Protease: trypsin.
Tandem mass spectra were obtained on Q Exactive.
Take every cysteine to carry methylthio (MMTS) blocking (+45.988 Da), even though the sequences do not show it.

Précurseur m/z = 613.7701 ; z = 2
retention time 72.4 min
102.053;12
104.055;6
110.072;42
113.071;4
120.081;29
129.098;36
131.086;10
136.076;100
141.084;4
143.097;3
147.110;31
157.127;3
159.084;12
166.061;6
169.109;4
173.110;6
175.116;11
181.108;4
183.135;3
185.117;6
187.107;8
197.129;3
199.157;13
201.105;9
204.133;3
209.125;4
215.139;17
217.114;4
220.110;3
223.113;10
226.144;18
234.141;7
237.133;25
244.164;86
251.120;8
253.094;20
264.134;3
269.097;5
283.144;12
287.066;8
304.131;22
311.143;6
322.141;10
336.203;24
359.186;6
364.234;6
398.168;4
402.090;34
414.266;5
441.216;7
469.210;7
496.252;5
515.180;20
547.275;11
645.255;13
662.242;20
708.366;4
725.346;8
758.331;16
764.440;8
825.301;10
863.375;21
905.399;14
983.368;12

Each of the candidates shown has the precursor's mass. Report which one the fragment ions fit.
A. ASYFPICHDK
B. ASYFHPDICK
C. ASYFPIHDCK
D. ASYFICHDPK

D
b and y ions matched to peaks: 5 for A, 6 for B, 5 for C and 10 for D.

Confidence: firm, 99%
Fragment matches: 110.072 is Imm-H; 120.081 is Imm-F; 136.076 is Imm-Y; 147.110 is y1; 244.164 is y2; 253.094 is HD internal; 304.131 is b3-H2O; 322.141 is b3; 359.186 is y3; 398.168 is SYF internal; 402.090 is CHD internal; 469.210 is b4; 496.252 is y4; 645.255 is y5; 758.331 is y6; 905.399 is y7; 983.368 is b8